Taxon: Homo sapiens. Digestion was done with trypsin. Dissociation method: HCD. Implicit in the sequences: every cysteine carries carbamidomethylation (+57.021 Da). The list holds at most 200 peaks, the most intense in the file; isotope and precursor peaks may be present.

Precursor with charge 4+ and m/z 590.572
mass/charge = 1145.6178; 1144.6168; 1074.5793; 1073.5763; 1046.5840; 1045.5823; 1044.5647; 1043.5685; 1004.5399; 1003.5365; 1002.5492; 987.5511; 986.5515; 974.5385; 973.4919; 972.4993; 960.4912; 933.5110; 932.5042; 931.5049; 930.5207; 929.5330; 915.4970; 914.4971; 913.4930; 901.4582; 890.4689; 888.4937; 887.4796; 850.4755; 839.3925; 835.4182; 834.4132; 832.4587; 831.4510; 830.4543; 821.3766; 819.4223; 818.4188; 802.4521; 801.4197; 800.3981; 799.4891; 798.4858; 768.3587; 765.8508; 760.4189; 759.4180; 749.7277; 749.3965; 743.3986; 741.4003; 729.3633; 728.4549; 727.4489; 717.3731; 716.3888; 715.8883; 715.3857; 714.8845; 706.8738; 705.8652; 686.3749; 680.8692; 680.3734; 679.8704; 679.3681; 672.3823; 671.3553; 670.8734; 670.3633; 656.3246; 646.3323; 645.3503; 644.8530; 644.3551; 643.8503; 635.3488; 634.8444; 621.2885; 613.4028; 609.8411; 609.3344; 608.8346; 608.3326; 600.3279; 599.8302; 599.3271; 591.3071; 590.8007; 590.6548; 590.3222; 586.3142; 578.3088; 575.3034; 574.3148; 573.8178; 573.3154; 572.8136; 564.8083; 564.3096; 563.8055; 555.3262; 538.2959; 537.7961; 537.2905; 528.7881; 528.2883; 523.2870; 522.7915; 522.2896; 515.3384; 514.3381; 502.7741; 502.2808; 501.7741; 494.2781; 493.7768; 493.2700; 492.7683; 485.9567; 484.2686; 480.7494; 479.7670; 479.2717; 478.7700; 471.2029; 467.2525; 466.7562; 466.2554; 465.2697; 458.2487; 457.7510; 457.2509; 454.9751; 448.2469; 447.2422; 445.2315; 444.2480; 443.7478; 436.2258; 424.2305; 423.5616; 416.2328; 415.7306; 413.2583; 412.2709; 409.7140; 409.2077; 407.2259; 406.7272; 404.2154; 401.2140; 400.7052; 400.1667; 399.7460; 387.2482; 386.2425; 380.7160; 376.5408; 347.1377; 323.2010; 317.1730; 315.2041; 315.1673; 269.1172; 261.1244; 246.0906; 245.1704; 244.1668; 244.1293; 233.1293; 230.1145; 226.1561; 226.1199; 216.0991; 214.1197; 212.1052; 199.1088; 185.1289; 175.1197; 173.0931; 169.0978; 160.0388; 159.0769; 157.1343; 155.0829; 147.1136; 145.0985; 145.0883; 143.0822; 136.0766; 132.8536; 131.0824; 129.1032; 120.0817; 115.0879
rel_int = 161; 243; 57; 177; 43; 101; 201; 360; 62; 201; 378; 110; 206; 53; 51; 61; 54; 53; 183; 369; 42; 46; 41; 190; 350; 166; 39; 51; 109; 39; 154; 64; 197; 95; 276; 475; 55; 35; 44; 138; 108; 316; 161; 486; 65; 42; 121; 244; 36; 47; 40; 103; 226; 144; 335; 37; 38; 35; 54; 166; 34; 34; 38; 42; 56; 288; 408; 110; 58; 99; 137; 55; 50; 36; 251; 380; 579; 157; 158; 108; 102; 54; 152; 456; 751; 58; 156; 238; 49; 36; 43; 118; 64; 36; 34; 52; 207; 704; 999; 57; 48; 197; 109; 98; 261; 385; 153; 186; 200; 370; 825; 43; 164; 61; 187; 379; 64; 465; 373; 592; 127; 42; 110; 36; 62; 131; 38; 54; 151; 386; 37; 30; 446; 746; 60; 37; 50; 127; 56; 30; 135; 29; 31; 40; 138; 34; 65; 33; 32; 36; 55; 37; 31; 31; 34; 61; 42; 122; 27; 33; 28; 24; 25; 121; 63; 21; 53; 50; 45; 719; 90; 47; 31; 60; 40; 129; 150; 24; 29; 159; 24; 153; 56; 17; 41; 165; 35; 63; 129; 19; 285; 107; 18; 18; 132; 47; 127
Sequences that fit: {"LAARPYSATAAAATGGMANVKAAPK": "high, 99%"}
Modifications: none | Explained intensity: 79% | Bonds covered: 22 of 24 | Source protein: DNA repair protein complementing XP-A cells (XPA, P23025) | Measured neutral mass: 2358.259 Da
Labelled peaks: 115.09 int. AA-28, 129.10 y1-18, 131.08 int. SA-28, 136.08 imm. Y, 143.08 int. AA, 145.10 int. AT-28, 147.11 y1, 155.08 int. AT-18, 157.13 a2, 159.08 int. SA, 169.10 int. AP, 173.09 int. AT, 185.13 b2, 212.11 int. ATG-18, 214.12 int. NV, 216.10 int. TGG, 226.12 int. ATA-18, 226.16 y2-18, 230.11 int. ATG, 233.13 int. PY-28, 244.13 int. ATA, 244.17 y2, 245.17 y2 iso1, 246.09 int. GGM, 261.12 int. PY, 315.17 int. ATAA, 315.20 y3, 347.14 int. TGGM, 386.24 y4, 387.25 y4 iso1, 399.75 y8^2+, 406.73 b8-18^2+, 407.23 b8-18^2+ iso1, 412.27 b4, 415.73 b8^2+, 416.23 b8^2+ iso1, 457.25 b9-18^2+, 457.75 b9-18^2+ iso1, 458.25 b9-18^2+ iso2, 465.27 y9^2+, 466.26 b9^2+, 466.76 b9^2+ iso1, 492.77 b10-18^2+, 493.27 b10-18^2+ iso1, 501.77 b10^2+, 502.28 b10^2+ iso1, 514.34 y5, 515.34 y5 iso1, 522.29 y11^2+, 522.79 y11^2+ iso1, 528.29 b11-18^2+, 528.79 b11-18^2+ iso1, 537.29 b11^2+, 537.80 b11^2+ iso1, 538.30 b11^2+ iso2, 563.81 b12-18^2+, 564.31 b12-18^2+ iso1, 564.81 b12-18^2+ iso2, 572.81 b12^2+, 573.32 b12^2+ iso1, 573.82 b12^2+ iso2, 574.31 b12^2+ iso3, 586.31 precursor-17^4+, 599.33 b13-18^2+, 599.83 b13-18^2+ iso1, 600.33 b13-18^2+ iso2, 608.33 b13^2+, 608.83 b13^2+ iso1, 609.33 b13^2+ iso2, 609.84 b13^2+ iso3, 613.40 y6, 634.84 y14-18^2+, 635.35 y14-18^2+ iso1, 643.85 y14^2+, 644.36 y14^2+ iso1, 644.85 y14^2+ iso2, 645.35 y14^2+ iso3, 670.36 y15-18^2+, 672.38 b6, 679.37 y15^2+, 679.87 y15^2+ iso1, 680.37 y15^2+ iso2, 680.87 y15^2+ iso3, 714.88 y16^2+, 715.39 y16^2+ iso1, 715.89 y16^2+ iso2, 716.39 y16^2+ iso3, 727.45 y7, 728.45 y7 iso1, 741.40 b7-18, 749.40 y24^3+, 749.73 y24^3+ iso1, 759.42 b7, 760.42 b7 iso1, 798.49 y8, 799.49 y8 iso1, 830.45 b8, 831.45 b8 iso1, 832.46 b8 iso2, 913.49 b9-18, 914.50 b9-18 iso1, 915.50 b9-18 iso2, 929.53 y9, 931.50 b9, 932.50 b9 iso1, 933.51 b9 iso2, 986.55 y10, 987.55 y10 iso1, 1002.55 b10, 1043.57 y11, 1044.56 y11 iso1, 1045.58 a11, 1046.58 a11 iso1, 1073.58 b11, 1074.58 b11 iso1, 1144.62 b12, 1145.62 b12 iso1